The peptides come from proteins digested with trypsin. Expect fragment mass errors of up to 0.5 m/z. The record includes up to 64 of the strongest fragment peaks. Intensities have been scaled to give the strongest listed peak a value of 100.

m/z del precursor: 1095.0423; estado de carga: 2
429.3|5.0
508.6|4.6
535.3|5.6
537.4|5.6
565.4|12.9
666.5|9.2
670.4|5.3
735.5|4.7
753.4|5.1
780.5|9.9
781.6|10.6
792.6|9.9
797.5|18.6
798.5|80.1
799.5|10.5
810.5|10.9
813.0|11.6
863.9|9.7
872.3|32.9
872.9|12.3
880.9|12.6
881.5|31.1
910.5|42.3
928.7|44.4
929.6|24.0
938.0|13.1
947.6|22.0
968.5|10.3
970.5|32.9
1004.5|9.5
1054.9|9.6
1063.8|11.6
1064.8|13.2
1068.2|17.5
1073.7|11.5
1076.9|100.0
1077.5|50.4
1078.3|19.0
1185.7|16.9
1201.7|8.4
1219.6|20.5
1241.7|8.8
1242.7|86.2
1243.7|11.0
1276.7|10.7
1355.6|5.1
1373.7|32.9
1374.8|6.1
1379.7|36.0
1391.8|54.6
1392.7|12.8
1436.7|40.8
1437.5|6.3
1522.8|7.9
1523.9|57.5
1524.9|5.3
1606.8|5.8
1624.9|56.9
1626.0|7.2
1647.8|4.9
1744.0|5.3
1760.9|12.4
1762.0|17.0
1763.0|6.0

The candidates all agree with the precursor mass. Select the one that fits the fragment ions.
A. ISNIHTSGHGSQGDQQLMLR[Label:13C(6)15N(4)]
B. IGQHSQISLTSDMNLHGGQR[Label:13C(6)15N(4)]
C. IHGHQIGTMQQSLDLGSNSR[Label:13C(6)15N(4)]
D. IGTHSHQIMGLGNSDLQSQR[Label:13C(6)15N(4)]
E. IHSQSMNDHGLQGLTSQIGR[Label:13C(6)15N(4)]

ISNIHTSGHGSQGDQQLMLR[Label:13C(6)15N(4)], labeled A.

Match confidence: 99%
Fragment assignments: 429.3 (y3), 537.4 (a5), 565.4 (b5), 666.5 (b6), 670.4 (y5), 735.5 (b7-H2O), 753.4 (b7), 780.5 (y6-H2O), 781.6 (y6-NH3), 792.6 (b8-H2O), 798.5 (y6), 799.5 (y6+i), 810.5 (b8), 813.0 (y15²⁺), 881.5 (y16²⁺), 947.6 (b9), 970.5 (y8), 1004.5 (b10), 1073.7 (b11-H2O), 1185.7 (y10), 1201.7 (b12-H2O), 1219.6 (b12), 1242.7 (y11), 1243.7 (y11+i), 1276.7 (b13), 1373.7 (b14-H2O), 1379.7 (y12), 1391.8 (b14), 1392.7 (b14+i), 1436.7 (y13), 1523.9 (y14), 1524.9 (y14+i), 1606.8 (y15-H2O), 1624.9 (y15), 1626.0 (y15+i), 1647.8 (b16), 1760.9 (b17), 1762.0 (y16), 1763.0 (y16+i)